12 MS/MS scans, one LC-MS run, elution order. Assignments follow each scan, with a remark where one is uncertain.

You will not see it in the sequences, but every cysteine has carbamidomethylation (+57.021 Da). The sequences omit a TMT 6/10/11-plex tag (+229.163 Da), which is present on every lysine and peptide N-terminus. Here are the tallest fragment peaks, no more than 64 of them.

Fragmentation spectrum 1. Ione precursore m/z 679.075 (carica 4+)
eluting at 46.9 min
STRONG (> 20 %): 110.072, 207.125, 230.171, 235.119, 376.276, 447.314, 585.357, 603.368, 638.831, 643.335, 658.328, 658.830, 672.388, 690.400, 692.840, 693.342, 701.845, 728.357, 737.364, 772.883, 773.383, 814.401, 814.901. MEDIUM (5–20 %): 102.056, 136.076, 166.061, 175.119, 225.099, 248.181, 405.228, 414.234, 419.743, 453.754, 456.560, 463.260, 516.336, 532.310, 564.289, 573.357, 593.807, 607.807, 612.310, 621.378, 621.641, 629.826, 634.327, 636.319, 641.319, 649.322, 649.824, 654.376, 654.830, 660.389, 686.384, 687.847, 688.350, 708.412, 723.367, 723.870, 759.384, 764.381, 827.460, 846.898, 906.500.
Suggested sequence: YRPGYSSSSTSAAM[+15.9949]PHSSS[+79.9663]AK
Confidence: 70%
Alternative assignments: YRPGYSSSSTSAAM[+15.9949]PHS[+79.9663]SSAK, probability 15%; YRPGYSSSSTSAAM[+15.9949]PHSS[+79.9663]SAK, probability 15%
Positional isomers that this scan does not fully resolve.
Fragment ions (top candidate): 376.276 -> y1 | 447.314 -> y2 | 564.289 -> b8^2 | 607.807 -> b9^2 | 658.328 -> b10^2 | 701.845 -> b11^2 | 737.364 -> b12^2 | 772.883 -> b13^2 | 516.336 -> y3-H3PO4 | 603.368 -> y4-H3PO4 | 690.400 -> y5-H3PO4 | 827.460 -> y6-H3PO4 | 414.234 -> y6-H3PO4^2 | 532.310 -> b2-NH3 | 686.384 -> b4-NH3 | 649.322 -> b10-H2O^2 | 692.840 -> b11-H2O^2 | 728.357 -> b12-H2O^2 | 207.125 -> internal PH-CO | 225.099 -> internal HS | 235.119 -> internal PH | 110.072 -> immonium H | 136.076 -> immonium Y | 230.171 -> intact tag | 649.824 -> b10-H2O^2+i | 658.830 -> b10^2+i | 693.342 -> b11-H2O^2+i | 773.383 -> b13^2+i

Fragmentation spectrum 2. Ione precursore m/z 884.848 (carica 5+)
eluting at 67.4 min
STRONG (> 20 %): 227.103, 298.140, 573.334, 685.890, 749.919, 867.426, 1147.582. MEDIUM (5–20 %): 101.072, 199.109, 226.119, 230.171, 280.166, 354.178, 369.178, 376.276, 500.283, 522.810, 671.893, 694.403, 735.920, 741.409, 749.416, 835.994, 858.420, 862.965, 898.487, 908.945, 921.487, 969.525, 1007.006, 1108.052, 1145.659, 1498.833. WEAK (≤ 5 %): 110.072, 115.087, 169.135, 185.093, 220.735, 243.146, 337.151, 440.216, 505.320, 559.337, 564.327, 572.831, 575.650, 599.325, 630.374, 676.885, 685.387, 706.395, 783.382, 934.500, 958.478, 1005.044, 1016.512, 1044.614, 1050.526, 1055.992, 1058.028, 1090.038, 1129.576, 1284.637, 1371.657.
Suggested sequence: KAQEETPQQPEAAAAVTTPVT[+79.9663]PAGHSHPETNSNEK
Confidence: 98%
Fragment ions: 376.276 -> y1 | 505.320 -> y2 | 706.395 -> y4 | 921.487 -> y6 | 1050.526 -> y7 | 1147.582 -> y8 | 1284.637 -> y9 | 783.382 -> y12^2 | 867.426 -> y14^2 | 1055.992 -> y17^2 | 1044.614 -> b5 | 522.810 -> b5^2 | 1145.659 -> b6 | 573.334 -> b6^2 | 685.890 -> b8^2 | 1498.833 -> b9 | 749.919 -> b9^2 | 862.965 -> b11^2 | 898.487 -> b12^2 | 969.525 -> b14^2 | 1005.044 -> b15^2 | 1129.576 -> y8-H2O | 858.420 -> y14-H2O^2 | 908.945 -> y15-H3PO4^2 | 958.478 -> y16-H3PO4^2 | 1007.006 -> y17-H3PO4^2 | 1108.052 -> y19-H3PO4^2 | 564.327 -> b6-H2O^2 | 676.885 -> b8-H2O^2 | 741.409 -> b9-NH3^2 | 199.109 -> internal TP | 226.119 -> internal PQ | 227.103 -> internal PE | 298.140 -> internal PEA | 354.178 -> internal PQQ | 369.178 -> internal PEAA | 440.216 -> internal PEAAA | 101.072 -> immonium Q | 110.072 -> immonium H | 230.171 -> intact tag

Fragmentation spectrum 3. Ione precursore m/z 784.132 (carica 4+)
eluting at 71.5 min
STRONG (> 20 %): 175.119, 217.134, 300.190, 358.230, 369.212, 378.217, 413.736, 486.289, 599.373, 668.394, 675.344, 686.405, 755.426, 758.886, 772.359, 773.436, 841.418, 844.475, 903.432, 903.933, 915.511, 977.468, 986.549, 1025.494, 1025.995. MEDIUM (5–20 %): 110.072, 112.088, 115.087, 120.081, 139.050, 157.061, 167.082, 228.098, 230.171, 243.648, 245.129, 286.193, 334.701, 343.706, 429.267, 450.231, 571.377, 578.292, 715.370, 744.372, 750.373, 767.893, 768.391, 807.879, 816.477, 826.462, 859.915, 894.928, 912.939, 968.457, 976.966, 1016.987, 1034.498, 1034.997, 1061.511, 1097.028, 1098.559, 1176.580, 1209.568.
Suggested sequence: QAGLSSAAAPFSSDSPRPTHPS[+79.9663]PQSSTR
Confidence: 99%
Fragment ions: 175.119 -> y1 | 450.231 -> y4 | 578.292 -> y5 | 675.344 -> y6 | 807.879 -> y14^2 | 358.230 -> b1 | 429.267 -> b2 | 486.289 -> b3 | 599.373 -> b4 | 686.405 -> b5 | 773.436 -> b6 | 844.475 -> b7 | 915.511 -> b8 | 986.549 -> b9 | 744.372 -> y7-H3PO4 | 841.418 -> y8-H3PO4 | 1176.580 -> y11-H3PO4 | 715.370 -> y13-H3PO4^2 | 758.886 -> y14-H3PO4^2 | 859.915 -> y16-H3PO4^2 | 903.432 -> y17-H3PO4^2 | 976.966 -> y18-H3PO4^2 | 1025.494 -> y19-H3PO4^2 | 668.394 -> b5-H2O | 755.426 -> b6-H2O | 826.462 -> b7-H2O | 571.377 -> a4 | 816.477 -> a7 | 217.134 -> internal PF-CO | 245.129 -> internal PF | 110.072 -> immonium H | 112.088 -> immonium R-NH3 | 120.081 -> immonium F | 230.171 -> intact tag | 903.933 -> y17-H3PO4^2+i | 977.468 -> y18-H3PO4^2+i

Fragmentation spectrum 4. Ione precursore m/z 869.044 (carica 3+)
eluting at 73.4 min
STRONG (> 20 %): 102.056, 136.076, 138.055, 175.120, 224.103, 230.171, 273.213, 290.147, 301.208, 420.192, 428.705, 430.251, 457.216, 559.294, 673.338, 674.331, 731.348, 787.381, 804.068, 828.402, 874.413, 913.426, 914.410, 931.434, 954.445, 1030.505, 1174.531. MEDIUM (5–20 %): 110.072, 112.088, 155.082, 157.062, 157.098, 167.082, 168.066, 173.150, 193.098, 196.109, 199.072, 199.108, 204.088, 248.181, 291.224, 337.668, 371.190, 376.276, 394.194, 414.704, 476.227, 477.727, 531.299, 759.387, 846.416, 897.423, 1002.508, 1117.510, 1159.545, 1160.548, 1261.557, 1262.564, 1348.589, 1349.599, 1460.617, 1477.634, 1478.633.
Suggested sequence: AEENNSGVESSGYGS[+79.9663]PGPTWDR
Confidence: 99%
Fragment ions: 175.120 -> y1 | 290.147 -> y2 | 476.227 -> y3 | 674.331 -> y5 | 337.668 -> y5^2 | 731.348 -> y6 | 828.402 -> y7 | 414.704 -> y7^2 | 301.208 -> b1 | 430.251 -> b2 | 559.294 -> b3 | 673.338 -> b4 | 787.381 -> b5 | 874.413 -> b6 | 931.434 -> b7 | 1030.505 -> b8 | 1159.545 -> b9 | 897.423 -> y8-H3PO4 | 954.445 -> y9-H3PO4 | 477.727 -> y9-H3PO4^2 | 1117.510 -> y10-H3PO4 | 1174.531 -> y11-H3PO4 | 1261.557 -> y12-H3PO4 | 1348.589 -> y13-H3PO4 | 1477.634 -> y14-H3PO4 | 913.426 -> b7-H2O | 914.410 -> b7-NH3 | 273.213 -> a1 | 531.299 -> a3 | 759.387 -> a5 | 846.416 -> a6 | 1002.508 -> a8 | 155.082 -> internal PG | 157.098 -> internal GV | 199.108 -> internal PT | 102.056 -> immonium E | 112.088 -> immonium R-NH3 | 136.076 -> immonium Y | 230.171 -> intact tag | 1160.548 -> b9+i | 1262.564 -> y12-H3PO4+i | 1349.599 -> y13-H3PO4+i | 1478.633 -> y14-H3PO4+i

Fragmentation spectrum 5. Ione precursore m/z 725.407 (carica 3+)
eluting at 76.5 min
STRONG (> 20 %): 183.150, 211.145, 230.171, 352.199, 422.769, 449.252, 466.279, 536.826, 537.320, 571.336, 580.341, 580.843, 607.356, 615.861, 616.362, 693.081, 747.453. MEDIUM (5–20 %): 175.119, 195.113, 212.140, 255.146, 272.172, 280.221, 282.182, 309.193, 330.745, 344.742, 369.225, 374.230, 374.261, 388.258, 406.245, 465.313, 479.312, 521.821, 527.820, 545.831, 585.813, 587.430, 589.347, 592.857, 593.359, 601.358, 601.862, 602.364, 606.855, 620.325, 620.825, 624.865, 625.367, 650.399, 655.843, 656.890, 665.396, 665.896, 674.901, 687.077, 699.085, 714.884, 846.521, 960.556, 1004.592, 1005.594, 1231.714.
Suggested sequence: KTSS[+79.9663]LDSAVPIAPPPR
Confidence: 90%
Alternative assignments: KTS[+79.9663]SLDSAVPIAPPPR, probability 5%
Positional isomers that this scan does not fully resolve.
Fragment ions (top candidate): 175.119 -> y1 | 272.172 -> y2 | 369.225 -> y3 | 466.279 -> y4 | 537.320 -> y5 | 650.399 -> y6 | 747.453 -> y7 | 374.230 -> y7^2 | 846.521 -> y8 | 1004.592 -> y10 | 587.430 -> b1 | 344.742 -> b2^2 | 388.258 -> b3^2 | 585.813 -> b6^2 | 255.146 -> y2-NH3 | 352.199 -> y3-NH3 | 449.252 -> y4-NH3 | 422.769 -> b4-H3PO4^2 | 479.312 -> b5-H3PO4^2 | 536.826 -> b6-H3PO4^2 | 580.341 -> b7-H3PO4^2 | 620.325 -> b7-H2O^2 | 615.861 -> b8-H3PO4^2 | 655.843 -> b8-H2O^2 | 665.396 -> b9-H3PO4^2 | 183.150 -> internal PI-CO | 195.113 -> internal PP | 211.145 -> internal PI | 282.182 -> internal PIA | 230.171 -> intact tag | 580.843 -> b7-H3PO4^2+i | 616.362 -> b8-H3PO4^2+i | 620.825 -> b7-H2O^2+i | 665.896 -> b9-H3PO4^2+i | 1005.594 -> y10+i

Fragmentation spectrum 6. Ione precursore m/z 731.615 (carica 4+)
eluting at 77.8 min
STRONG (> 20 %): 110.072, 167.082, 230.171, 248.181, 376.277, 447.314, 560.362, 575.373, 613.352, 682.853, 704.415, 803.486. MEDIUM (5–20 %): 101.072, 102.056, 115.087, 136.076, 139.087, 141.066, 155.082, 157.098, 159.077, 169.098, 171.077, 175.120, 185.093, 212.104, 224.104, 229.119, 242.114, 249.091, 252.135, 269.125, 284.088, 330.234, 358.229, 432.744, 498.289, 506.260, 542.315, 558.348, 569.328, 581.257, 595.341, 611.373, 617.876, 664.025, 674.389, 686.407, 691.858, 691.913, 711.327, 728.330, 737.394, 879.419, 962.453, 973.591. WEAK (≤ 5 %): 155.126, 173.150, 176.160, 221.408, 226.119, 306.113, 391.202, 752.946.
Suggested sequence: QT[+79.9663]TAPATM[+15.9949]STAASGTTM[+15.9949]GLVEQAK
Confidence: 55%
Alternative assignments: QTT[+79.9663]APATM[+15.9949]STAASGTTM[+15.9949]GLVEQAK, probability 35%
Positional isomers that this scan does not fully resolve.
Fragment ions (top candidate): 376.277 -> y1 | 447.314 -> y2 | 575.373 -> y3 | 704.415 -> y4 | 803.486 -> y5 | 973.591 -> y7 | 358.229 -> b1 | 711.327 -> b4 | 879.419 -> b6 | 558.348 -> y3-NH3 | 686.407 -> y4-H2O | 542.315 -> b3-H3PO4 | 613.352 -> b4-H3PO4 | 962.453 -> b7-H2O | 330.234 -> a1 | 306.113 -> internal TM[+15.9949]G | 101.072 -> immonium Q | 102.056 -> immonium E | 230.171 -> intact tag

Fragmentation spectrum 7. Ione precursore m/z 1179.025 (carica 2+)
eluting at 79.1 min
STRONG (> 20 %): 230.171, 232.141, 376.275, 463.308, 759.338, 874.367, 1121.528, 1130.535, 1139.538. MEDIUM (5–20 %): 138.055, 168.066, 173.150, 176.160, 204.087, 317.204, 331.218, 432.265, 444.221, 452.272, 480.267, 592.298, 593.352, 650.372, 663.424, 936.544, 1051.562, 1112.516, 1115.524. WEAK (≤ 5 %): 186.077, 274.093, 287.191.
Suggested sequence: TTCS[+79.9663]SSEEDDCISLSK
Confidence: 45%
Alternative assignments: TTCSS[+79.9663]SEEDDCISLSK, probability 30%; TTCSSS[+79.9663]EEDDCISLSK, probability 25%
Positional isomers that this scan does not fully resolve.
Fragment ions (top candidate): 376.275 -> y1 | 463.308 -> y2 | 663.424 -> y4 | 936.544 -> y6 | 1051.562 -> y7 | 331.218 -> b1 | 432.265 -> b2 | 592.298 -> b3 | 874.367 -> y13-H2O^2 | 230.171 -> intact tag

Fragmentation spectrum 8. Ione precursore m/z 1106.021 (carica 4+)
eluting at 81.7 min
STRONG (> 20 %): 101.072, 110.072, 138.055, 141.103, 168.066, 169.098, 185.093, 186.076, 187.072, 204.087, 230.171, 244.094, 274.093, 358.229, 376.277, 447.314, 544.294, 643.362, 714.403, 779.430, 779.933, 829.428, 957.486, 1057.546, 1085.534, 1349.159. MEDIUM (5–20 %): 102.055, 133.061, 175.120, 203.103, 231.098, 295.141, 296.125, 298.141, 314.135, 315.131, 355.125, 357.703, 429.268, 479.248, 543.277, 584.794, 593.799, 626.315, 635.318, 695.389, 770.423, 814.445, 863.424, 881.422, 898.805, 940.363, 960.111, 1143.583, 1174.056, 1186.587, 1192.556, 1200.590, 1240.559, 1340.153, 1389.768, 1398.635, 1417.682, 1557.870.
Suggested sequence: QADVADQQTTELPAENGETENQS[+79.9663]PAS[+79.9663]EEEKEAK
Confidence: 45%
Alternative assignments: QADVADQQTT[+79.9663]ELPAENGETENQSPAS[+79.9663]EEEKEAK, probability 35%; QADVADQQTTELPAENGET[+79.9663]ENQSPAS[+79.9663]EEEKEAK, probability 5%; QADVADQQT[+79.9663]TELPAENGETENQSPAS[+79.9663]EEEKEAK, probability 5%
Positional isomers that this scan does not fully resolve.
Fragment ions (top candidate): 376.277 -> y1 | 447.314 -> y2 | 358.229 -> b1 | 429.268 -> b2 | 544.294 -> b3 | 643.362 -> b4 | 714.403 -> b5 | 829.428 -> b6 | 957.486 -> b7 | 1186.587 -> b9 | 1389.768 -> y8-H3PO4 | 695.389 -> y8-H3PO4^2 | 779.430 -> y10-H3PO4^2 | 298.141 -> internal PAE | 315.131 -> internal ADQ | 101.072 -> immonium Q | 102.055 -> immonium E | 230.171 -> intact tag | 779.933 -> y10-H3PO4^2+i

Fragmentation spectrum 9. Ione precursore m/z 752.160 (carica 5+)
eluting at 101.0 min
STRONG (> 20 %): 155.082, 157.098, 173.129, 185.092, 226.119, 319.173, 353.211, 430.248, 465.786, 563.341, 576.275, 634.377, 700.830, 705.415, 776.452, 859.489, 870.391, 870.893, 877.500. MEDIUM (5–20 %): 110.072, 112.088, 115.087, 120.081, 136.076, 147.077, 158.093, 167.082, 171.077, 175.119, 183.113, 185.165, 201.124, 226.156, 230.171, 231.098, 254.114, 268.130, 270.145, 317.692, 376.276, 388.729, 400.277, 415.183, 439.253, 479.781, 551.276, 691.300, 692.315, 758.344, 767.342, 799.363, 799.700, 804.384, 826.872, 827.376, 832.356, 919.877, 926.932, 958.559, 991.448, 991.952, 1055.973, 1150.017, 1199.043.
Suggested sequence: GLYAAATVISSPSTEELSHDQGDRAS[+79.9663]LDAADSGR
Confidence: 98%
Fragment ions: 175.119 -> y1 | 319.173 -> y3 | 576.275 -> y6 | 691.300 -> y7 | 804.384 -> y8 | 400.277 -> b2 | 563.341 -> b3 | 634.377 -> b4 | 705.415 -> b5 | 776.452 -> b6 | 877.500 -> b7 | 158.093 -> y1-NH3 | 700.830 -> y14-H3PO4^2 | 758.344 -> y15-H3PO4^2 | 826.872 -> y16-H3PO4^2 | 870.391 -> y17-H3PO4^2 | 926.932 -> y18-H3PO4^2 | 991.448 -> y19-H3PO4^2 | 1055.973 -> y20-H3PO4^2 | 1150.017 -> y22-H3PO4^2 | 859.489 -> b7-H2O | 958.559 -> b8-H2O | 157.098 -> internal SP-CO | 167.082 -> internal SP-H2O | 173.129 -> internal TV-CO | 183.113 -> internal TV-H2O | 185.092 -> internal SP | 201.124 -> internal TV | 231.098 -> internal TE | 415.183 -> internal PSTE | 110.072 -> immonium H | 112.088 -> immonium R-NH3 | 136.076 -> immonium Y | 230.171 -> intact tag | 827.376 -> y16-H3PO4^2+i | 870.893 -> y17-H3PO4^2+i | 991.952 -> y19-H3PO4^2+i

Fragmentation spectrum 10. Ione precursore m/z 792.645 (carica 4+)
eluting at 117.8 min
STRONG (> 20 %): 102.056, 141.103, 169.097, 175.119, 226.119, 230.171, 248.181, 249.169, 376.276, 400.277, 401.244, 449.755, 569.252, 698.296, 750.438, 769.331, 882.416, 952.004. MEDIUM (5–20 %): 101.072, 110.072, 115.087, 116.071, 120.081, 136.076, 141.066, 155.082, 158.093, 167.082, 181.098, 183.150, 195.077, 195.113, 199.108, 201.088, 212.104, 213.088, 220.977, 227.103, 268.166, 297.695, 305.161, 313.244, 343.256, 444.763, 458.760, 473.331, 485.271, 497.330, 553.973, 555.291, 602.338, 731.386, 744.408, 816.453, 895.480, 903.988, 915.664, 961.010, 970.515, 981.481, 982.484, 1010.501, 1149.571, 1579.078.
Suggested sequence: LGPPSS[+79.9663]PSAADKEENPAVLAESCFR
Confidence: 75%
Alternative assignments: LGPPS[+79.9663]SPSAADKEENPAVLAESCFR, probability 20%; LGPPSSPS[+79.9663]AADKEENPAVLAESCFR, probability 5%
Positional isomers that this scan does not fully resolve.
Fragment ions (top candidate): 175.119 -> y1 | 569.252 -> y4 | 698.296 -> y5 | 769.331 -> y6 | 882.416 -> y7 | 981.481 -> y8 | 1149.571 -> y10 | 343.256 -> b1 | 400.277 -> b2 | 497.330 -> b3 | 158.093 -> y1-NH3 | 305.161 -> y2-NH3 | 750.438 -> b6-H3PO4 | 903.988 -> b14-H3PO4^2 | 961.010 -> b15-H3PO4^2 | 141.103 -> internal PA-CO | 155.082 -> internal GP | 169.097 -> internal PA | 195.113 -> internal PP | 201.088 -> internal AE | 212.104 -> internal NP | 268.166 -> internal PAV | 602.338 -> internal DKE | 102.056 -> immonium E | 120.081 -> immonium F | 230.171 -> intact tag | 982.484 -> y8+i

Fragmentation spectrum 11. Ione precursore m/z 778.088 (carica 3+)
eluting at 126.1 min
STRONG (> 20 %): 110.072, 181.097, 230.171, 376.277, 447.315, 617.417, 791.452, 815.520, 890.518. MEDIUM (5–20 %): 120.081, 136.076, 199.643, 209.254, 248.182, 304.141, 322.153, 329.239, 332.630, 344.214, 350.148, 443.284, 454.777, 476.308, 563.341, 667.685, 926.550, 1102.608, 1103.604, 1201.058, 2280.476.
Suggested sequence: VFSLDVPDHPT[+79.9663]PTGLAK
Confidence: 99%
Fragment ions: 376.277 -> y1 | 447.315 -> y2 | 617.417 -> y4 | 815.520 -> y6 | 329.239 -> b1 | 476.308 -> b2 | 563.341 -> b3 | 791.452 -> b5 | 890.518 -> b6 | 1102.608 -> b8 | 350.148 -> internal PDH | 110.072 -> immonium H | 120.081 -> immonium F | 230.171 -> intact tag | 1103.604 -> b8+i

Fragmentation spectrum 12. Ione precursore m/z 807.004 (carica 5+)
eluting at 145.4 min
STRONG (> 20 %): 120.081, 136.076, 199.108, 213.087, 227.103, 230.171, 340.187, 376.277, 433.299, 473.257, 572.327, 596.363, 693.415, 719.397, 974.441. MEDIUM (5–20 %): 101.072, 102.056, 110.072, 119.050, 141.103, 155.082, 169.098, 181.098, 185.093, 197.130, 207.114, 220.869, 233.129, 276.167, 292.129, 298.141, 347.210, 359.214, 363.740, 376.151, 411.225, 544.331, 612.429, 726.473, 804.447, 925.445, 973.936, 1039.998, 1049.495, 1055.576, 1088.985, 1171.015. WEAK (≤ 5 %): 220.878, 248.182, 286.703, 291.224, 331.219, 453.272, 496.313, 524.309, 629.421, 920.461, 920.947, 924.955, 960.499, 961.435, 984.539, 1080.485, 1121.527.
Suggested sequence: ENVFPGSTTRTFCGT[+79.9663]PDYIAPEIIAYQPYGK
Confidence: 55%
Alternative assignments: ENVFPGST[+79.9663]TRTFCGTPDYIAPEIIAYQPYGK, probability 10%; ENVFPGSTT[+79.9663]RTFCGTPDYIAPEIIAYQPYGK, probability 10%; ENVFPGSTTRT[+79.9663]FCGTPDYIAPEIIAYQPYGK, probability 10%
Positional isomers that this scan does not fully resolve.
Fragment ions (top candidate): 376.277 -> y1 | 433.299 -> y2 | 596.363 -> y3 | 693.415 -> y4 | 347.210 -> y4^2 | 984.539 -> y6 | 1055.576 -> y7 | 359.214 -> b1 | 473.257 -> b2 | 572.327 -> b3 | 719.397 -> b4 | 960.499 -> b7 | 1088.985 -> b17^2 | 804.447 -> y5-NH3 | 973.936 -> b15-H2O^2 | 974.441 -> b15-NH3^2 | 1039.998 -> b17-H3PO4^2 | 1121.527 -> b18-H3PO4^2 | 331.219 -> a1 | 544.331 -> a3 | 141.103 -> internal AP-CO | 155.082 -> internal PG | 169.098 -> internal AP | 185.093 -> internal PD-CO | 199.108 -> internal PE-CO | 213.087 -> internal PD | 227.103 -> internal PE | 292.129 -> internal YQ | 298.141 -> internal APE | 340.187 -> internal PEI | 376.151 -> internal PDY | 411.225 -> internal IAPE | 453.272 -> internal PEII | 524.309 -> internal PEIIA | 101.072 -> immonium Q | 102.056 -> immonium E | 120.081 -> immonium F | 136.076 -> immonium Y | 230.171 -> intact tag

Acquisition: The sample was taken from Mus musculus. The sample: method: TMT labelled, phosphopeptide enrichment, LC-MS/MS. enzyme=trypsin. Fragment ions were generated by HCD.